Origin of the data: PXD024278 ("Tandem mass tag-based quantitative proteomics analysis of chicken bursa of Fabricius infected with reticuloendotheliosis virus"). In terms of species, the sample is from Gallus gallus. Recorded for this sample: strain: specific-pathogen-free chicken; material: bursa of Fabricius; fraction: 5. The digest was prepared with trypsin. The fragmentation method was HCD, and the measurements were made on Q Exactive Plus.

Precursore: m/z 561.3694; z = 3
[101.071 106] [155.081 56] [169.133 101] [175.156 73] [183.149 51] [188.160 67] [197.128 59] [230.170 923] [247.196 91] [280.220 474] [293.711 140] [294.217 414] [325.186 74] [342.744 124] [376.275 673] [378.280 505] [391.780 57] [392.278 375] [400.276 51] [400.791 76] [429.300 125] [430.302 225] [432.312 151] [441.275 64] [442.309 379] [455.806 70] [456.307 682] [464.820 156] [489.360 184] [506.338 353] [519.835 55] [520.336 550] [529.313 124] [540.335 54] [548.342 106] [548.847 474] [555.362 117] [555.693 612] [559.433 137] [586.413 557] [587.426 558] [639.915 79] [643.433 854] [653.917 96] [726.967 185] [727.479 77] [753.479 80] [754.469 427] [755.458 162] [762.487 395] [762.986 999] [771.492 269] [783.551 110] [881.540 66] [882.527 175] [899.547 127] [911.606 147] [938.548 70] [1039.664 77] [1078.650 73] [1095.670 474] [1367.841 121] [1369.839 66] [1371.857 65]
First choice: [TMT6plex]-K[TMT6plex]PVQQGPLK[TMT6plex] (firm, 99%)
Mods: a TMT 6/10/11-plex tag on the N-terminus, a TMT 6/10/11-plex tag on K1 and a TMT 6/10/11-plex tag on K9
Formula: C69[13C]12H139N16[15N]3O18
Explained intensity: 64%
Cleavages seen: 8 of 8
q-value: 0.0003
Neutral mass: 1681.086 Da
Labelled peaks: 101.071 -> imm(Q) | 155.081 -> internal GP | 169.133 -> internal PV-CO | 197.128 -> internal PV | 230.170 -> cleaved tag | 293.711 -> y3^2+ | 294.217 -> b1^2+ | 325.186 -> internal PVQ | 342.744 -> b2^2+ | 376.275 -> y1 | 392.278 -> b3^2+ | 456.307 -> b4^2+ | 489.360 -> y2 | 520.336 -> b5^2+ | 540.335 -> b6-NH3^2+ | 548.342 -> y8^2+ | 548.847 -> b6^2+ | 555.362 -> p-H2O^3+ | 555.693 -> p-NH3^3+ | 559.433 -> a1 | 586.413 -> y3 | 587.426 -> b1 | 643.433 -> y4 | 653.917 -> b8^2+ | 754.469 -> y5-NH3 | 771.492 -> y5 | 783.551 -> b3 | 882.527 -> y6-NH3 | 899.547 -> y6 | 911.606 -> b4 | 1039.664 -> b5 | 1078.650 -> y8-NH3 | 1095.670 -> y8